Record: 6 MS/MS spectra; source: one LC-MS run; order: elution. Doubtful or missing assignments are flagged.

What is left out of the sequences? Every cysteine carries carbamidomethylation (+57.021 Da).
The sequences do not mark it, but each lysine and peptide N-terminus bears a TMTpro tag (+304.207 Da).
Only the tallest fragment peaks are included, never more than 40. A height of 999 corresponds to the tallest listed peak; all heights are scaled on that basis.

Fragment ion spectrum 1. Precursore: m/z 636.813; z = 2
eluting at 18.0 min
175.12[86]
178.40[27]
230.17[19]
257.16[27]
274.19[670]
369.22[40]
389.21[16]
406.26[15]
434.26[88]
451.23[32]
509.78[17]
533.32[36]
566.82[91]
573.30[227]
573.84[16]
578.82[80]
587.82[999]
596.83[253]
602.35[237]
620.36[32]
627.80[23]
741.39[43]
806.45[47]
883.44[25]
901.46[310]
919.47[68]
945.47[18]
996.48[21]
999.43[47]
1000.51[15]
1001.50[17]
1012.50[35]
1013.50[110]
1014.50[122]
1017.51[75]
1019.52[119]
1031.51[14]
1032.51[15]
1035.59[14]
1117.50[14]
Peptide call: EVS[+79.9663]PSDVR [high]
From protein: Protein ELYS (AHCTF1, Q8WYP5); Organism: Homo sapiens
Assignments:
y1 +R: 175.12
y2 +V: 274.19
y3 +D: 389.21
y5 +PS: 573.30
b1 +E: 434.26
b2 +V: 533.32
b6: 999.43
y2-NH3: 257.16
y7-H3PO4: 741.39
b3-H3PO4: 602.35
b6-H3PO4: 901.46
a1: 406.26
p-H3PO4(2+): 587.82
p-H2O(2+): 627.80

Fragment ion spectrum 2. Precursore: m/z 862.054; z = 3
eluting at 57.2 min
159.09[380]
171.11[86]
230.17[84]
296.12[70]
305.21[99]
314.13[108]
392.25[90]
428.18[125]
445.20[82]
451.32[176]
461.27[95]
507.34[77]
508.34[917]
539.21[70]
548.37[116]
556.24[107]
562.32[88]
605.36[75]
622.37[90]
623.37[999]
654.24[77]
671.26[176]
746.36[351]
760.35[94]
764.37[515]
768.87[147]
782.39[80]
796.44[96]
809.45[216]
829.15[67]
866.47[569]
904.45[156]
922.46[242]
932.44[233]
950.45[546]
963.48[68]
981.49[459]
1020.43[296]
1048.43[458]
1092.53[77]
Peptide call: SSTS[+79.9663]DWPTDNQDGWDGK [low] / SS[+79.9663]TSDWPTDNQDGWDGK [very low] / SST[+79.9663]SDWPTDNQDGWDGK [very low]
The peaks do not settle the modification site.
From protein: Histone acetyltransferase KAT6A (KAT6A, Q92794); Organism: Homo sapiens
Assignments (first sequence):
y1 +K: 451.32
y2 +G: 508.34
y3 +D: 623.37
y4 +W: 809.45
y5 +G: 866.47
y6 +D: 981.49
y11(2+): 768.87
b1 +S: 392.25
b6: 1048.43
y3-H2O: 605.36
y6-H2O: 963.48
y7-NH3: 1092.53
y11-NH3(2+): 760.35
b2-H2O: 461.27
b3-H2O: 562.32
b5-H3PO4: 764.37
b6-H3PO4: 950.45
a6: 1020.43
internal PTD-H2O: 296.12
internal PTD: 314.13
internal PTDN: 428.18
internal PTDNQ: 556.24
internal PTDNQD: 671.26
imm. W: 159.09
cleaved tag: 305.21

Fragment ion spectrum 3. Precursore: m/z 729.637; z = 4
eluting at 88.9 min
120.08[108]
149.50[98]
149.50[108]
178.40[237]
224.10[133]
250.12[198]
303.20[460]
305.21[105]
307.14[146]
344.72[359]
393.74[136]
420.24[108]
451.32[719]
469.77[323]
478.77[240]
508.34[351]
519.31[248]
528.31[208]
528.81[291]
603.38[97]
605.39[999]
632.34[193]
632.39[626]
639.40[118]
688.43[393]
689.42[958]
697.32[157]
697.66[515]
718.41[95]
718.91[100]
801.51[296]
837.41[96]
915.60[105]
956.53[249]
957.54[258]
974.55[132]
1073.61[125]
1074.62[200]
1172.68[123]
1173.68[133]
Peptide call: DVLGPSTVVANSDESQLLT[+79.9663]PGK [very high]
From protein: Oxysterol-binding protein-related protein 8 (OSBPL8, Q9BZF1); Organism: Homo sapiens
Assignments:
y1 +K: 451.32
y2 +G: 508.34
y3 +P: 605.39
y3(2+): 303.20
b1 +D: 420.24
b2 +V: 519.31
b3 +L: 632.39
b4 +G: 689.42
b7 +PST: 974.55
b8 +V: 1073.61
b9 +V: 1172.68
y4-H3PO4: 688.43
y4-H3PO4(2+): 344.72
y5-H3PO4: 801.51
b7-H2O: 956.53
cleaved tag: 305.21
b7-H2O M+1: 957.54
b9 M+1: 1173.68

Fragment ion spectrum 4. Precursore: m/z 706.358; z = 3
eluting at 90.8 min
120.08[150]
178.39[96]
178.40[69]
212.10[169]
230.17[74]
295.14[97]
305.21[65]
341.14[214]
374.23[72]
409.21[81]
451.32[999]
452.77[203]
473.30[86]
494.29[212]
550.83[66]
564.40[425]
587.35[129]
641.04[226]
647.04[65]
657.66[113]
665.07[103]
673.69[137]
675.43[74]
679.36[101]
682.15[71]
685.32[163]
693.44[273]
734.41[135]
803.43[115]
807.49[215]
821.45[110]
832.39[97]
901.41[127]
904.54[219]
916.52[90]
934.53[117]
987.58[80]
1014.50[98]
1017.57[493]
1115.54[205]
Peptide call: S[+79.9663]VNFSLT[+79.9663]PNEIK [very high]
From protein: Microtubule-associated protein 1B (MAP1B, P46821); Organism: Homo sapiens
Assignments:
y1 +K: 451.32
y2 +I: 564.40
y3 +E: 693.44
y4 +N: 807.49
y5 +P: 904.54
y5(2+): 452.77
b3 +S[+79.9663]VN: 685.32
b4 +F: 832.39
y3-H2O: 675.43
y6-H3PO4: 987.58
y6-H3PO4(2+): 494.29
y7-H3PO4(2+): 550.83
b2-H3PO4: 473.30
b3-H3PO4: 587.35
b4-H3PO4: 734.41
b5-H3PO4: 821.45
b5-H2O: 901.41
b6-H3PO4: 934.53
b6-H2O: 1014.50
b7-H3PO4: 1115.54
p-H3PO4(3+): 673.69
internal PN: 212.10
internal PNE: 341.14
imm. F: 120.08
cleaved tag: 305.21

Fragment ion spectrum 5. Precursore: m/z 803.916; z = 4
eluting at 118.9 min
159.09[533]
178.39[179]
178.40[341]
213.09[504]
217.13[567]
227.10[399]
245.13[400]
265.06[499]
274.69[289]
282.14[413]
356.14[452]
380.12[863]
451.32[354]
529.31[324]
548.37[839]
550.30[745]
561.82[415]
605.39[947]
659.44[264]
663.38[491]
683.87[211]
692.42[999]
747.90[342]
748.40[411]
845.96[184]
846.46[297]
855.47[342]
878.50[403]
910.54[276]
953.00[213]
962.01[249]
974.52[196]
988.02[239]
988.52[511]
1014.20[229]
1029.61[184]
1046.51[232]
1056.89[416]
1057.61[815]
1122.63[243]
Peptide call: QLLHNFPPDQLT[+79.9663]SSGAPFWSGPK [low] / QLLHNFPPDQLTS[+79.9663]SGAPFWSGPK [very low] / QLLHNFPPDQLTSS[+79.9663]GAPFWSGPK [very low]
The peaks do not settle the modification site.
From protein: Ubiquitin-like modifier-activating enzyme 1 (UBA1, P22314); Organism: Homo sapiens
Assignments (first sequence):
y1 +K: 451.32
y2 +P: 548.37
y2(2+): 274.69
y3 +G: 605.39
y4 +S: 692.42
y5 +W: 878.50
y7 +PF: 1122.63
y7(2+): 561.82
b3 +QLL: 659.44
b5 +HN: 910.54
b6 +F: 1057.61
b6(2+): 529.31
b9(2+) +PPD: 683.87
b10(2+) +Q: 747.90
b12-H3PO4(2+): 845.96
a6: 1029.61
internal PD: 213.09
internal FP-CO: 217.13
internal FP: 245.13
imm. W: 159.09
b10(2+) M+1: 748.40
b12-H3PO4(2+) M+1: 846.46

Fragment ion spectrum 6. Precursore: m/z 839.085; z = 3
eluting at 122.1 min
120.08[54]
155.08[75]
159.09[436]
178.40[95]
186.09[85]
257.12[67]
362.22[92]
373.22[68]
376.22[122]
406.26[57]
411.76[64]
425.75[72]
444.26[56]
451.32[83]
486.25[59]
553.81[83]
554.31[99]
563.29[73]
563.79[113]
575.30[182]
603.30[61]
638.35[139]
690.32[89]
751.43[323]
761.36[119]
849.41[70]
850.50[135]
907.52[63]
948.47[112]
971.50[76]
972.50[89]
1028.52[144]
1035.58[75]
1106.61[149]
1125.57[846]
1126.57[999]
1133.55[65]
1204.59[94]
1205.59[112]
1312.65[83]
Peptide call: TYS[+79.9663]LVGQAWPGPLADMAPTR [very high]
From protein: Linker for activation of T-cells family member 2 (LAT2, Q9GZY6); Organism: Homo sapiens
Assignments:
y3 +PTR: 373.22
y4 +A: 444.26
y5 +M: 575.30
y6 +D: 690.32
y7 +A: 761.36
y9 +PL: 971.50
y9(2+): 486.25
y10 +G: 1028.52
y11 +P: 1125.57
y11(2+): 563.29
b1 +T: 406.26
b4 +YS[+79.9663]L: 849.41
b5 +V: 948.47
b7 +GQ: 1133.55
b8 +A: 1204.59
b3-H3PO4: 638.35
b4-H3PO4: 751.43
b5-H3PO4: 850.50
b6-H3PO4: 907.52
b7-H3PO4: 1035.58
b8-H3PO4: 1106.61
internal PG: 155.08
internal GQ: 186.09
internal GQA: 257.12
imm. W: 159.09
y9 M+1: 972.50
y11 M+1: 1126.57
b8 M+1: 1205.59

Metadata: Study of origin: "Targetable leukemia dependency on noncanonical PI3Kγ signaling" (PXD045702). Source species: Homo sapiens. Experimental condition: extract: phosphopeptide enrichment (Fe-NTA). The proteins had been digested by trypsin. Spectra from Orbitrap Fusion Lumos, fragmentation method HCD.